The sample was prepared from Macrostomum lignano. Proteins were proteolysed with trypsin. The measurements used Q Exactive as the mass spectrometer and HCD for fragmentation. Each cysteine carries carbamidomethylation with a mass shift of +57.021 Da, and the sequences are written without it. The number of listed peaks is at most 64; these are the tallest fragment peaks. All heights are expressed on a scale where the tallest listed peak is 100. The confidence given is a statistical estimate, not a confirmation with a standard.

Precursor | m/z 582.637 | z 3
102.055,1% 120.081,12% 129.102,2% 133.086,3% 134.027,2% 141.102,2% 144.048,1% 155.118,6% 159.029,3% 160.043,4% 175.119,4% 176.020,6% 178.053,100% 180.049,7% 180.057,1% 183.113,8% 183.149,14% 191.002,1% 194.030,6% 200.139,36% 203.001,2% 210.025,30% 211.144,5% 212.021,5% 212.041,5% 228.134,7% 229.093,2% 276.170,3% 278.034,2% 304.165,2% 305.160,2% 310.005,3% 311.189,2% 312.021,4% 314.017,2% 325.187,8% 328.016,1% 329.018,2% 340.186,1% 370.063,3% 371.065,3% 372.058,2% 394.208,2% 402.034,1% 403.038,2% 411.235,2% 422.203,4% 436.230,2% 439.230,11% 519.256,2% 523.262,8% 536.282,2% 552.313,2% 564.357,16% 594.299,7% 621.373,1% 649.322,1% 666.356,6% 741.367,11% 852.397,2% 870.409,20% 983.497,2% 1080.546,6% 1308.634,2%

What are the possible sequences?
NLPINNPIEFASNFR
Estimated probability: 99%
Next best: n/a

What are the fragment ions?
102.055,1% [immonium E] 120.081,12% [immonium F] 129.102,2% [?] 133.086,3% [?] 134.027,2% [?] 141.102,2% [?] 144.048,1% [?] 155.118,6% [?] 159.029,3% [?] 160.043,4% [?] 175.119,4% [y(1)] 176.020,6% [?] 178.053,100% [?] 180.049,7% [?] 180.057,1% [?] 183.113,8% [?] 183.149,14% [?] 191.002,1% [?] 194.030,6% [?] 200.139,36% [a(2)] 203.001,2% [?] 210.025,30% [?] 211.144,5% [?] 212.021,5% [?] 212.041,5% [?] 228.134,7% [b(2)] 229.093,2% [?] 276.170,3% [?] 278.034,2% [?] 304.165,2% [?] 305.160,2% [y(2)-NH3] 310.005,3% [?] 311.189,2% [?] 312.021,4% [?] 314.017,2% [?] 325.187,8% [b(3)] 328.016,1% [?] 329.018,2% [?] 340.186,1% [int. PIE] 370.063,3% [?] 371.065,3% [?] 372.058,2% [?] 394.208,2% [?] 402.034,1% [?] 403.038,2% [?] 411.235,2% [?] 422.203,4% [?] 436.230,2% [y(3)] 439.230,11% [int. PINN] 519.256,2% [?] 523.262,8% [y(4)] 536.282,2% [int. PINNP] 552.313,2% [b(5)] 564.357,16% [?] 594.299,7% [y(5)] 621.373,1% [?] 649.322,1% [?] 666.356,6% [b(6)] 741.367,11% [y(6)] 852.397,2% [y(7)-H2O] 870.409,20% [y(7)] 983.497,2% [y(8)] 1080.546,6% [y(9)] 1308.634,2% [y(11)]

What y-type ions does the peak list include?
y1, y3, y4, y5, y6, y7, y8, y9 and y11.

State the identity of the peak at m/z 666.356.
Identity of m/z 666.356: b(6) - the first 6 residues (NLPINN), charge 1+.